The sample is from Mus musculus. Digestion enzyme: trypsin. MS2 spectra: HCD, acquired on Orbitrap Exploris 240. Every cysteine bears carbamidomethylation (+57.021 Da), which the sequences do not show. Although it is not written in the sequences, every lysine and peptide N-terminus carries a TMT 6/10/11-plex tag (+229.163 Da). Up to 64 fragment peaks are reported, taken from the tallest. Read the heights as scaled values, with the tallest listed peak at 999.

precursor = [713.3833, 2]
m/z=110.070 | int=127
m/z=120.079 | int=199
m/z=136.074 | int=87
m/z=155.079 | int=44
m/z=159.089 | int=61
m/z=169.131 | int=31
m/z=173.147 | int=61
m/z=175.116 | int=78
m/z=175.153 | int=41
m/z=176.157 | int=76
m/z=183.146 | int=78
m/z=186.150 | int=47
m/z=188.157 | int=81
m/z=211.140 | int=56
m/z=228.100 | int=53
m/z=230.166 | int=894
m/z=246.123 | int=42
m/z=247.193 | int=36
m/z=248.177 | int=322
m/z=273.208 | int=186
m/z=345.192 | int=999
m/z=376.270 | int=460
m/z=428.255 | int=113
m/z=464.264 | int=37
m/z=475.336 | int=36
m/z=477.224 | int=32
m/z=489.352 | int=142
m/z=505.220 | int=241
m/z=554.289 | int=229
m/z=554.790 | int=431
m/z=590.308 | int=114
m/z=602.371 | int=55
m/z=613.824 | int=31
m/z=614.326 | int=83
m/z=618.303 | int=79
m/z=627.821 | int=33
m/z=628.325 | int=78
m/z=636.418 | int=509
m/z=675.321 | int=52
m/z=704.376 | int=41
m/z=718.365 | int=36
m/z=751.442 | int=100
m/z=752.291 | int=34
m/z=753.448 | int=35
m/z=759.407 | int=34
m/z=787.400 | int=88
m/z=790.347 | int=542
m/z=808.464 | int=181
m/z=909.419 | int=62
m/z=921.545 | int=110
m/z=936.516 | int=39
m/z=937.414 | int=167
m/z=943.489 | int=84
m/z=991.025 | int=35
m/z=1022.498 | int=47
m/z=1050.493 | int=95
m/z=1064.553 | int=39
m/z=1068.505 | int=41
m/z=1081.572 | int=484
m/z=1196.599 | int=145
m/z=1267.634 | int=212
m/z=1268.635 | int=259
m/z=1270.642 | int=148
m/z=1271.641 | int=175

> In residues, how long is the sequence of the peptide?
8 residues.

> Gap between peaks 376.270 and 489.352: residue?
The residue matching the gap of 113.082 is leucine or isoleucine (L/I), residue mass 113.084.

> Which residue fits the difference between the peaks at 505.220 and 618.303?
gap=113.083; residue=leucine or isoleucine (L/I); residue mass=113.084

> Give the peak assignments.
376.270: y1
489.352: y2
636.418: y3
751.442: y4
808.464: y5
921.545: y6
1081.572: y7
345.192: b1
505.220: b2
618.303: b3
675.321: b4
790.347: b5
937.414: b6
1050.493: b7
1064.553: y7-NH3
477.224: a2
590.308: a3
909.419: a6
1022.498: a7
704.376: precursor-H2O++
120.079: Imm-F
230.166: cleaved tag

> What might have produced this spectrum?
* N[Deamidated]CIGDFLK (0.99)

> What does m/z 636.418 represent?
At m/z 636.418 the ion is y3, which denotes the last 3 residues (FLK), charge 1+.

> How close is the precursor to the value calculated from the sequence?
The computed m/z is 713.3942; the error is therefore -15.3 ppm.

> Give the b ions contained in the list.
b1, b2, b3, b4, b5, b6 and b7.